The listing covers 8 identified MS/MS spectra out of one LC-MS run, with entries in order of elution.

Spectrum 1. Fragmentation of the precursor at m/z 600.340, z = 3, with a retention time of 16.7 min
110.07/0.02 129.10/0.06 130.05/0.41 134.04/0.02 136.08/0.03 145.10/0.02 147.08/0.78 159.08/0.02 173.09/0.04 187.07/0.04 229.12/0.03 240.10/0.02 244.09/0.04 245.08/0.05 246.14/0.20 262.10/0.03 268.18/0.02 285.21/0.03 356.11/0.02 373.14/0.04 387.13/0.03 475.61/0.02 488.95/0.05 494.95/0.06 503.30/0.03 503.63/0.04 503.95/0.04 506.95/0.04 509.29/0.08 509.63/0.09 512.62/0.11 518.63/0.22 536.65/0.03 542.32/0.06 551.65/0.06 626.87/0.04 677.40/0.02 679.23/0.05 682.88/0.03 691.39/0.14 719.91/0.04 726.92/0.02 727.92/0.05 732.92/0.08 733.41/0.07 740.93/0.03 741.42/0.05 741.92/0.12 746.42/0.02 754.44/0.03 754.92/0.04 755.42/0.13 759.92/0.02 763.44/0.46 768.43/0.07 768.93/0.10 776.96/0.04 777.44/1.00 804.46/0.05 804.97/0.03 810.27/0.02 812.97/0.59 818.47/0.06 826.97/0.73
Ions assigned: 147.08 -> y1 +Q | 246.14 -> y2 +V | 285.21 -> b2 +KR | 626.87 -> b10++ | 691.39 -> b11++ +E | 741.92 -> b12++ +T | 777.44 -> b13++ +A | 826.97 -> b14++ +V | 130.05 -> y1-NH3 | 229.12 -> y2-NH3 | 268.18 -> b2-NH3 | 682.88 -> b11-NH3++ | 732.92 -> b12-H2O++ | 733.41 -> b12-NH3++ | 768.43 -> b13-H2O++ | 768.93 -> b13-NH3++ | 818.47 -> b14-NH3++ | 145.10 -> TA-CO internal | 173.09 -> TA internal | 110.07 -> H immonium | 136.08 -> Y immonium
Best match: KRHNYVRKVAETAVQ - good
Elemental formula: C78H131N27O22
Backbone bonds with an ion: 6 of 14
Species: Homo sapiens
Residues the ladder does not order: K1-R2, H3-A10

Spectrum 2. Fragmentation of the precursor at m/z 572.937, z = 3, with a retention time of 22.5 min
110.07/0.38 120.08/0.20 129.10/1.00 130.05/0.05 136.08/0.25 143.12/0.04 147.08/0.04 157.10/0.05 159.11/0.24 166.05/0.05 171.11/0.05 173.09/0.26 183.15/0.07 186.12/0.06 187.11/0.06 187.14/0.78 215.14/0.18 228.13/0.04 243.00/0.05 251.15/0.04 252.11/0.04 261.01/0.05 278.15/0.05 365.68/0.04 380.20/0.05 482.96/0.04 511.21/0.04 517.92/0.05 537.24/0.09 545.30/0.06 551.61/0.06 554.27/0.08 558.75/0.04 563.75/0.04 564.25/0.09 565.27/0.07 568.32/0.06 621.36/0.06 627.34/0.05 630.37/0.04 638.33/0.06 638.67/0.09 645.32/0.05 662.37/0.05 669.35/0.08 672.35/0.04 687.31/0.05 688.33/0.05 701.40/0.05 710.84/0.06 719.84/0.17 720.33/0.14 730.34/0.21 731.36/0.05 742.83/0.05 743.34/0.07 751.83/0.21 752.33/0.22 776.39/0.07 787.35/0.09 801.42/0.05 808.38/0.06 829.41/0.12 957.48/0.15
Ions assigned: 278.15 -> y2 +KM | 687.31 -> y10++ | 751.83 -> y11++ +E | 808.38 -> y12++ +L | 215.14 -> b2 +TL | 565.27 -> b9++ | 720.33 -> b11++ +YM[+15.9949] | 719.84 -> y11-CH4SO++ | 742.83 -> y11-H2O++ | 187.14 -> a2 | 551.61 -> precursor-CH4SO+++ | 136.08 -> Y immonium | 743.34 -> y11-H2O++ 13C | 752.33 -> y11++ 13C
Best match: TLEERKEDQYM[+15.9949]KM - good; else TLEERKEDQYMKM[+15.9949] - speculative
Elemental formula: C71H117N19O26S2
Backbone bonds with an ion: 5 of 12
Species: Homo sapiens
Residues the ladder does not order: E4-Q9, Y10-M11, K12-M13

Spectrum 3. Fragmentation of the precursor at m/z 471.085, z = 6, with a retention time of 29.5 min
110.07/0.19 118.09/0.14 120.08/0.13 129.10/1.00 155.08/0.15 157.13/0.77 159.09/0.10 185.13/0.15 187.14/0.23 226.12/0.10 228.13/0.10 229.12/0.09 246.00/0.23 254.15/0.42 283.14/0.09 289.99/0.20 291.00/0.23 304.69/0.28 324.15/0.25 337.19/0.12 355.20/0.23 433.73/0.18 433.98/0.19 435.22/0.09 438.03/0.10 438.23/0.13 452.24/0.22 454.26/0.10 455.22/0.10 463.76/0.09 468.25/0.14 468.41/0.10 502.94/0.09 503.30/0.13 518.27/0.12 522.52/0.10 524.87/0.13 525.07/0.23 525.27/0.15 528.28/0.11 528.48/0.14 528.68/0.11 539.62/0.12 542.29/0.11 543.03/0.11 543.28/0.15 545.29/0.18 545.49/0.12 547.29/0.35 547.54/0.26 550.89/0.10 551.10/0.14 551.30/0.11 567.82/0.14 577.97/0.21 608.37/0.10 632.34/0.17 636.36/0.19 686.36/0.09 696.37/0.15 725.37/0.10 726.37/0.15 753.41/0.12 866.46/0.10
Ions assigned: 118.09 -> y1 +V | 503.30 -> y8++ | 567.82 -> y9++ +E | 632.34 -> y10++ +E | 753.41 -> y12++ +NK | 866.46 -> y14++ +PE | 577.97 -> y14+++ | 185.13 -> b2 +AL | 636.36 -> b5 +KWH | 228.13 -> y2-H2O | 229.12 -> y2-NH3 | 157.13 -> a2 | 608.37 -> a5 | 468.25 -> precursor-NH3^6 | 452.24 -> KWH internal | 110.07 -> H immonium | 120.08 -> F immonium | 159.09 -> W immonium
Best match: ALKWHPDKNPENKEEAERKFKQV - good
Elemental formula: C126H197N37O37
Backbone bonds with an ion: 8 of 22
Species: Homo sapiens
Residues the ladder does not order: A1-L2, K3-H5, P6-N9, P10-E11, N12-K13, A16-Q22

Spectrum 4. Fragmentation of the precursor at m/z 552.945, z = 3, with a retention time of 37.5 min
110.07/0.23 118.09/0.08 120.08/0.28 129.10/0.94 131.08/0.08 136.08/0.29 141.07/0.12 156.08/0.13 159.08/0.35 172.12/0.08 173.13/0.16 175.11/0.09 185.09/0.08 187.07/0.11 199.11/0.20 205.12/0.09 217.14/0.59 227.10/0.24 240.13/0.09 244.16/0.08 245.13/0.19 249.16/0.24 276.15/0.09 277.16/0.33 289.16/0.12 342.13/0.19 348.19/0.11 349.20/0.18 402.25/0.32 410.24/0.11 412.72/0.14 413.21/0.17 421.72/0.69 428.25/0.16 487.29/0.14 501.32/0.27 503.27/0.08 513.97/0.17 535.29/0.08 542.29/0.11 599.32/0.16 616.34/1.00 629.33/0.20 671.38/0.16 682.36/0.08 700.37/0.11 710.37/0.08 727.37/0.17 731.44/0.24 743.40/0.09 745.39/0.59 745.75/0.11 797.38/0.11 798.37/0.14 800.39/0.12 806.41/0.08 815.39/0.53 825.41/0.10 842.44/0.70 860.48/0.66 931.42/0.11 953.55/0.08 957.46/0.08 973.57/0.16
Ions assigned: 289.16 -> y2 +RN | 402.25 -> y3 +I | 501.32 -> y4 +V | 616.34 -> y5 +D | 745.39 -> y6 +E | 842.44 -> y7 +P | 421.72 -> y7++ | 957.46 -> y8 +D | 187.07 -> b2 +GE | 428.25 -> b4 +KL | 542.29 -> b5 +N | 599.32 -> b6 +G | 815.39 -> b8 +TD | 727.37 -> y6-H2O | 825.41 -> y7-NH3 | 412.72 -> y7-H2O++ | 413.21 -> y7-NH3++ | 410.24 -> b4-H2O | 682.36 -> b7-H2O | 797.38 -> b8-H2O | 159.08 -> a2 | 199.11 -> PE-CO internal | 227.10 -> PE internal | 342.13 -> DPE internal
Best match: GEKLNGTDPEDVIRN - firm
Elemental formula: C68H113N21O27
Backbone bonds with an ion: 11 of 14
Residues the ladder does not order: G1-E2, K3-L4, R14-N15

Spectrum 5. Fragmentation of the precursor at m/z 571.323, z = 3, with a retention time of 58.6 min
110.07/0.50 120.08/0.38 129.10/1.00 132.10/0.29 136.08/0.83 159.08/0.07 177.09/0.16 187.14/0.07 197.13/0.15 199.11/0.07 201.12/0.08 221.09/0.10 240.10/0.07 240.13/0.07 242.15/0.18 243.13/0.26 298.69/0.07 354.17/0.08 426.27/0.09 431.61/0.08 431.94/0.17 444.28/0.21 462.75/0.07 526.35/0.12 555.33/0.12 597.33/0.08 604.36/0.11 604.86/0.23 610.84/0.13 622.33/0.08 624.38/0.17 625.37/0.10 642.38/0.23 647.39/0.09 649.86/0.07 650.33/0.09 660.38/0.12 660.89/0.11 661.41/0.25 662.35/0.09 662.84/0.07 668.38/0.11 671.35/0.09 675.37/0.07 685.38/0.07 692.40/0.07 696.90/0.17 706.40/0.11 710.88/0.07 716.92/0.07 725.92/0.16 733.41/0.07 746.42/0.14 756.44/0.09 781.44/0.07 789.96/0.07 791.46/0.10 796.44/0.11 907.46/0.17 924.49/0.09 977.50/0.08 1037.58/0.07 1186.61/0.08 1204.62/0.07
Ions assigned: 221.09 -> y2 +MA | 675.37 -> y6 | 199.11 -> b2 +PT | 597.33 -> b5 +REL | 668.38 -> b6 +A | 796.44 -> b7 +Q | 924.49 -> b8 +Q | 462.75 -> b8++ | 1037.58 -> b9 +I | 696.90 -> b12++ +QKV | 746.42 -> b13++ +V | 907.46 -> b8-NH3
Best match: PTRELAQQIQKVVMA - good
Elemental formula: C74H130N22O22S
Backbone bonds with an ion: 8 of 14
Species: Homo sapiens
Residues the ladder does not order: P1-T2, R3-L5, Q10-V12, M14-A15

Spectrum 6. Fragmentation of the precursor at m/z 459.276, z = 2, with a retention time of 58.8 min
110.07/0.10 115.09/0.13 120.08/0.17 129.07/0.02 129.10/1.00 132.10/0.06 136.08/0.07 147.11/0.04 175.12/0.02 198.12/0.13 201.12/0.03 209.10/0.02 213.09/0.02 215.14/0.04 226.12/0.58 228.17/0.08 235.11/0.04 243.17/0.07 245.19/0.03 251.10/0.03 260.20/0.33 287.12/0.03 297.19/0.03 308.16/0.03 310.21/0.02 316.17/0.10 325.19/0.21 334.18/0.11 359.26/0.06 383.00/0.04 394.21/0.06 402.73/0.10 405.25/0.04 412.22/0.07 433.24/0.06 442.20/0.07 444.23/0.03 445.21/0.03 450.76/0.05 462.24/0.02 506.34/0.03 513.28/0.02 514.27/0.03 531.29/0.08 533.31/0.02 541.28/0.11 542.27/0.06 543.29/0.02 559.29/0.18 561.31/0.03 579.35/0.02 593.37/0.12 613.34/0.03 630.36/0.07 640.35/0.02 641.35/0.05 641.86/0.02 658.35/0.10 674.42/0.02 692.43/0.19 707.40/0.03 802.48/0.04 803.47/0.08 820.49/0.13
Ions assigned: 132.10 -> y1 +L | 260.20 -> y2 +K | 359.26 -> y3 +V | 506.34 -> y4 +F | 593.37 -> y5 +S | 692.43 -> y6 +V | 820.49 -> y7 +Q | 226.12 -> b2 +PQ | 325.19 -> b3 +V | 412.22 -> b4 +S | 559.29 -> b5 +F | 658.35 -> b6 +V | 243.17 -> y2-NH3 | 674.42 -> y6-H2O | 802.48 -> y7-H2O | 803.47 -> y7-NH3 | 308.16 -> b3-NH3 | 394.21 -> b4-H2O | 541.28 -> b5-H2O | 640.35 -> b6-H2O | 198.12 -> a2 | 531.29 -> a5 | 630.36 -> a6 | 450.76 -> precursor-NH3++ | 228.17 -> VK internal | 235.11 -> SF internal | 316.17 -> VSF-H2O internal | 334.18 -> VSF internal | 433.24 -> VSFV internal | 120.08 -> F immonium
Best match: PQVSFVKL - firm
Elemental formula: C44H72N10O11
Backbone bonds with an ion: 7 of 7
Species: Homo sapiens
Residues the ladder does not order: none

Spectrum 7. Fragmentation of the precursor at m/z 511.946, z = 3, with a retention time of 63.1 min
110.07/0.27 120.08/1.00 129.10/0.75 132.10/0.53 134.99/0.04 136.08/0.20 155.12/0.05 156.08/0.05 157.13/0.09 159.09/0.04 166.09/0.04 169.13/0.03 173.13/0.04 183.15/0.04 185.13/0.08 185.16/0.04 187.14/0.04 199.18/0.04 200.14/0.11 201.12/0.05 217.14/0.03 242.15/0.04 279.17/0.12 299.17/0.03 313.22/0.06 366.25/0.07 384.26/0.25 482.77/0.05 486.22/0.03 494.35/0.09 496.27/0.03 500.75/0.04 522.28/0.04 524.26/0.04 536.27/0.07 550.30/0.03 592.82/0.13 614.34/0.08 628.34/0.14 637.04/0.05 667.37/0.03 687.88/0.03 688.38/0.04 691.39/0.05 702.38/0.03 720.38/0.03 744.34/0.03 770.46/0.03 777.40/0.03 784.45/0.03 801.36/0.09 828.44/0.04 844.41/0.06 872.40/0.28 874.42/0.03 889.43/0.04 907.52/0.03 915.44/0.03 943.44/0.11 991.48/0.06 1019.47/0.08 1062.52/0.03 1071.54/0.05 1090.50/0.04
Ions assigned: 132.10 -> y1 +L | 279.17 -> y2 +F | 185.13 -> b2 +LA | 313.22 -> b3 +K | 384.26 -> b4 +A | 770.46 -> b8 | 907.52 -> b9 +H | 482.77 -> b10++ +G | 592.82 -> b12++ +YG | 628.34 -> b13++ +A | 366.25 -> b4-H2O | 157.13 -> a2 | 200.14 -> AK internal | 524.26 -> PFAAH internal | 110.07 -> H immonium | 120.08 -> F immonium | 136.08 -> Y immonium
Best match: LAKAPFAAHGYGAFL - firm
Elemental formula: C75H108N18O17
Backbone bonds with an ion: 9 of 14
Species: Homo sapiens
Residues the ladder does not order: L1-A2, P5-A8, Y11-G12

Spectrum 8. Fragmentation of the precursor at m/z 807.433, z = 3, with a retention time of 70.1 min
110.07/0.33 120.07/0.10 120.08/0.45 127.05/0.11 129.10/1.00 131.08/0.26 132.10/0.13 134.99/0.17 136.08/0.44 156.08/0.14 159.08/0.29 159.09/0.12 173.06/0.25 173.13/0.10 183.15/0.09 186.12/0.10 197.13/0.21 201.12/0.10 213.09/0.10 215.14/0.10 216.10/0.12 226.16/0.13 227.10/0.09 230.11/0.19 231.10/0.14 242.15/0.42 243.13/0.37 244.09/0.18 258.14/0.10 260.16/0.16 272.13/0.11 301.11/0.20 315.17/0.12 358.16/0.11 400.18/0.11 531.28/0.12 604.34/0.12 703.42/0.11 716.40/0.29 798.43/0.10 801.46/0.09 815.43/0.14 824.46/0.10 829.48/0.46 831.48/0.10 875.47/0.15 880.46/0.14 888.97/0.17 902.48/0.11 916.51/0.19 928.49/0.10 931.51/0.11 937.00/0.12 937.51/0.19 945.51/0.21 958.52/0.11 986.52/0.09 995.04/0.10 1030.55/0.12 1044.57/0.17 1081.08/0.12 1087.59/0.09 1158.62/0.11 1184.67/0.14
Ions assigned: 132.10 -> y1 +I | 260.16 -> y2 +Q | 531.28 -> y5 +VGD | 226.16 -> b2 +KP | 716.40 -> b6 | 829.48 -> b7 +L | 916.51 -> b8 +S | 1044.57 -> b9 +Q | 1158.62 -> b10 +N | 815.43 -> b15++ | 888.97 -> b16++ +F | 945.51 -> b17++ +I | 995.04 -> b18++ +V | 1081.08 -> b20++ +GD | 242.15 -> y2-H2O | 243.13 -> y2-NH3 | 358.16 -> y3-NH3 | 880.46 -> b16-NH3++ | 937.00 -> b17-NH3++ | 986.52 -> b18-NH3++ | 272.13 -> VGD internal | 301.11 -> GDQ internal | 400.18 -> VGDQ internal | 120.08 -> F immonium | 937.51 -> b17-NH3++ 13C
Best match: KPFETLLSQNQGGKTFIVGDQI - firm
Elemental formula: C109H174N28O34
Backbone bonds with an ion: 12 of 21
Species: Homo sapiens
Residues the ladder does not order: K1-P2, F3-L6, Q11-T15, G19-D20

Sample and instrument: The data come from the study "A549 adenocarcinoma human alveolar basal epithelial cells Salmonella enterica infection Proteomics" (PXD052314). The study's record names Escherichia coli and Homo sapiens. Sample conditions: strain: A549; material: cells. Protease treatment was omitted before the peptides were measured. For these measurements the instrument was Orbitrap Exploris 480 and fragmentation was done by HCD.